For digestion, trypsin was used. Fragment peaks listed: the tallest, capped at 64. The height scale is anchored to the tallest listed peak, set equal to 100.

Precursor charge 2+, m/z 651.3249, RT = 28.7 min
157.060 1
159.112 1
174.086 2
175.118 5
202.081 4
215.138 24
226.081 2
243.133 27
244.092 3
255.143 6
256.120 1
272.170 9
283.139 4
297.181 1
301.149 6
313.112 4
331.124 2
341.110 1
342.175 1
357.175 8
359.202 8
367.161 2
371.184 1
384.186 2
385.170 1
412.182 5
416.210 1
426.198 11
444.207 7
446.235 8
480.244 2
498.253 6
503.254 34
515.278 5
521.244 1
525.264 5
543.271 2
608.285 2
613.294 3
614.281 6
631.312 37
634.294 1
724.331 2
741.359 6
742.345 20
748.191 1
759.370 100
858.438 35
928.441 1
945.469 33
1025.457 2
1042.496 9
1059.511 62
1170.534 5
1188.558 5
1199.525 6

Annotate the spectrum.
175.118,y(1) +R
272.170,y(2) +P
359.202,y(3) +S
446.235,y(4) +S
503.254,y(5) +G
631.312,y(6) +Q
759.370,y(7) +Q
858.438,y(8) +V
945.469,y(9) +S
1059.511,y(10) +N
1188.558,y(11) +E
243.133,b(2) +LE
357.175,b(3) +N
444.207,b(4) +S
543.271,b(5) +V
255.143,y(2)-NH3
342.175,y(3)-NH3
614.281,y(6)-NH3
741.359,y(7)-H2O
742.345,y(7)-NH3
371.184,y(7)-H2O(2+)
928.441,y(9)-NH3
1170.534,y(11)-H2O
426.198,b(4)-H2O
525.264,b(5)-H2O
215.138,a(2)
416.210,a(4)
515.278,a(5)
174.086,internal-NS-CO
202.081,internal-NS
226.081,internal-EN-H2O
244.092,internal-EN
283.139,internal-NSV-H2O
301.149,internal-NSV
313.112,internal-ENS-H2O
331.124,internal-ENS

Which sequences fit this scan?
- LENSVQQGSSPR | 99%

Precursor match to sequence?
Error -1.5 ppm vs. calculated m/z 651.3258.

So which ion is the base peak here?
At m/z 759.370 the ion is y(7), which denotes the last 7 residues (QQGSSPR), charge 1+.